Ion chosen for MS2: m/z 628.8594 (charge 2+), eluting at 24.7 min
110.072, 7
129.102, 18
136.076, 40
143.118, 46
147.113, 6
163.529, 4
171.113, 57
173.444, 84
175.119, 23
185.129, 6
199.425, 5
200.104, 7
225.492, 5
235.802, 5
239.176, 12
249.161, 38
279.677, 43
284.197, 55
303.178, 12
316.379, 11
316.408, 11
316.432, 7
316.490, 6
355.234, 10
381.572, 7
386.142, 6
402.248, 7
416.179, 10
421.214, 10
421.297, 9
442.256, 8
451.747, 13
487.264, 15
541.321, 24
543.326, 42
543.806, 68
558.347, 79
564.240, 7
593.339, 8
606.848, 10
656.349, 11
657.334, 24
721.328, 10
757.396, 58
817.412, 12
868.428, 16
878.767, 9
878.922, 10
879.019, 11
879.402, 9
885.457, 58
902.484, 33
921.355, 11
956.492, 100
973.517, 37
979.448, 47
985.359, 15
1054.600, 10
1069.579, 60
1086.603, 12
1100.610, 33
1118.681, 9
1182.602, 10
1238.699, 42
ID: AVLAQTDVRQR
ID confidence: almost certain
Other candidates: none close
Mods: none; Formula: C52H93N19O17; Calculated mass: 1255.6997 Da; Explained intensity: 54%; Cleavages seen: 7 of 10; Source protein: Plectin (PLEC, Q15149); Taxon: Homo sapiens; Measured neutral mass: 1255.704 Da
What each peak is:
110.072, 7 n/a
129.102, 18 n/a
136.076, 40 n/a
143.118, 46 a2
147.113, 6 n/a
163.529, 4 n/a
171.113, 57 b2
173.444, 84 n/a
175.119, 23 y1
185.129, 6 internal-LA
199.425, 5 n/a
200.104, 7 internal-AQ
225.492, 5 n/a
235.802, 5 n/a
239.176, 12 n/a
249.161, 38 n/a
279.677, 43 n/a
284.197, 55 b3
303.178, 12 y2
316.379, 11 n/a
316.408, 11 n/a
316.432, 7 n/a
316.490, 6 n/a
355.234, 10 b4
381.572, 7 n/a
386.142, 6 n/a
402.248, 7 n/a
416.179, 10 internal-AQTD
421.214, 10 n/a
421.297, 9 n/a
442.256, 8 y3-17
451.747, 13 y7^2
487.264, 15 y8^2
541.321, 24 y4-17
543.326, 42 n/a
543.806, 68 y9^2
558.347, 79 y4
564.240, 7 n/a
593.339, 8 y10^2
606.848, 10 n/a
656.349, 11 y5-17
657.334, 24 n/a
721.328, 10 n/a
757.396, 58 y6-17
817.412, 12 n/a
868.428, 16 n/a
878.767, 9 n/a
878.922, 10 n/a
879.019, 11 n/a
879.402, 9 n/a
885.457, 58 y7-17
902.484, 33 y7
921.355, 11 n/a
956.492, 100 y8-17
973.517, 37 y8
979.448, 47 n/a
985.359, 15 n/a
1054.600, 10 n/a
1069.579, 60 y9-17
1086.603, 12 y9
1100.610, 33 n/a
1118.681, 9 n/a
1182.602, 10 n/a
1238.699, 42 n/a

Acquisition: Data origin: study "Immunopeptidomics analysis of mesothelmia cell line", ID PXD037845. The sample material stems from Homo sapiens. Peptides analyzed as is, no protease digest. Instrument | Orbitrap Fusion.